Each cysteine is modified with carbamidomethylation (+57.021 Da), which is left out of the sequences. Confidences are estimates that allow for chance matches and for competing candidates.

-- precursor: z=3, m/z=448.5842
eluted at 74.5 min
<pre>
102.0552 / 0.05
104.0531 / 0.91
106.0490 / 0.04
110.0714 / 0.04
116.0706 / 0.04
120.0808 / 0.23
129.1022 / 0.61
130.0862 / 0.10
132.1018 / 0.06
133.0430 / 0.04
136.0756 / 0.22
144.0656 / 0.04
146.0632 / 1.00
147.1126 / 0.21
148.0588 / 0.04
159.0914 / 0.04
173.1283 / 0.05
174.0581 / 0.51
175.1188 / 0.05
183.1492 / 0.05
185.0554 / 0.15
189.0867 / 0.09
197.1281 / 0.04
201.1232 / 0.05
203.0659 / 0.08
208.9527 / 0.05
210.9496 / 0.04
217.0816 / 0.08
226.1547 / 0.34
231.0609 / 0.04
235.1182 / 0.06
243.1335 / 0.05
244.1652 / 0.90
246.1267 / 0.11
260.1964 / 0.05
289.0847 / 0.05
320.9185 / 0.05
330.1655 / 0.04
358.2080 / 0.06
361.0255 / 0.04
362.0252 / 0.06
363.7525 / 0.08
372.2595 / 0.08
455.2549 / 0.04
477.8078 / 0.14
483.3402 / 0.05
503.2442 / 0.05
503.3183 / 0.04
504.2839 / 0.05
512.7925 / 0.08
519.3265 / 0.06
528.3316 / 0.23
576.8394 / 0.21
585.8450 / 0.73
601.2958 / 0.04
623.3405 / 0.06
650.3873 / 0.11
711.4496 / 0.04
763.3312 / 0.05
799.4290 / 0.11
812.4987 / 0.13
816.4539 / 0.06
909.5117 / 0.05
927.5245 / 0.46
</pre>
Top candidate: (ac)-MDTLDRVVKPK
Certainty: 99%
Mods: acetylation on the N-terminus
Theoretical neutral mass: 1342.7279 Da
Mass error: +2.2 ppm
Backbone bonds with an ion: 7 of 10
Species: Homo sapiens
Order not fixed by the main ion series: L4-D5, R6-V8
Fragment annotation:
mz,ion
146.0632,a1+
104.0531,imm(M)
244.1652,y2+
585.8450,y10++
129.1022,y1-H2O+
174.0581,b1+
226.1547,y2-H2O+
528.3316,y9++
576.8394,y10-H2O++
147.1126,y1+
477.8078,y8++
130.0862,y1-NH3+
189.0867,internal-DT-CO
363.7525,y6++
372.2595,y3+
217.0816,internal-DT
519.3265,y9-H2O++
289.0847,b2+
483.3402,internal-RVVK
330.1655,internal-DTL

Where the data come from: The sample analysed here came from Homo sapiens. The enzyme used for digestion was trypsin. Method used for fragmentation: HCD.